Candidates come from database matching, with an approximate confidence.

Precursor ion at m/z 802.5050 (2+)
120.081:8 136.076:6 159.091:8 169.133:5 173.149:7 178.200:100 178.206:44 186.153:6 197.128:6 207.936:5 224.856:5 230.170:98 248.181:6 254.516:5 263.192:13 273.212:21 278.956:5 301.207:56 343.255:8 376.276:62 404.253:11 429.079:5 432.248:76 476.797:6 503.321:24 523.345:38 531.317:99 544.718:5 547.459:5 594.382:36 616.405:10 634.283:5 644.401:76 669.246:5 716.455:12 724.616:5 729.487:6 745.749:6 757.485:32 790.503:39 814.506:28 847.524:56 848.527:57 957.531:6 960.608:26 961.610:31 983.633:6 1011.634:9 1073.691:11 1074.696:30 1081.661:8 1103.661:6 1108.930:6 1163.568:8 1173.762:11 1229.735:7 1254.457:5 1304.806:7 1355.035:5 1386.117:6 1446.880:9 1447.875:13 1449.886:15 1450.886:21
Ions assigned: 120.08 [imm(F)], 169.13 [int. PV-CO], 197.13 [int. PV], 230.17 [cleaved tag], 273.21 [a1], 301.21 [b1], 376.28 [y1], 404.25 [a2], 432.25 [b2], 503.32 [a3], 523.35 [y2], 531.32 [b3], 594.38 [y3], 616.41 [a4], 644.40 [b4], 729.49 [a5], 757.49 [b5], 790.50 [y5], 814.51 [b6], 847.52 [y6], 848.53 [y6 isotope], 960.61 [y7], 961.61 [y7 isotope], 1073.69 [y8], 1081.66 [b9]
Sequences that fit:
1) [TMT6plex]-AMVLLGPVAFK[TMT6plex] (almost certain)
Elemental formula: C71[13C]8H132N14[15N]2O16S
Mass error: +1.1 ppm
Share of listed intensity explained: 67%
Bond coverage: 9 of 10
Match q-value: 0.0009
From protein: Molybdenum cofactor biosynthesis protein 1 (Mocs1, Q5RKZ7)
Position in protein: 510-520
Termini: one end was not made by the enzyme
Residues the ladder does not order: P7-V8

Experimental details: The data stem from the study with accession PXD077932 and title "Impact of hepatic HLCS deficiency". Species sampled: Mus musculus. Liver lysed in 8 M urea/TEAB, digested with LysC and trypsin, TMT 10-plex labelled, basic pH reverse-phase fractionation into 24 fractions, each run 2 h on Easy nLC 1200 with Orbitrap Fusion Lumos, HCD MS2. Experimental condition: run type: fraction series; material: liver; genotype: Hlcs floxed; time: 24 h fasted; tmt mix: eGFP-injected control and iCre-injected Hlcs liver knockout; fraction: 23. Proteins were subjected to digestion with trypsin. Measured on Orbitrap Fusion Lumos (HCD).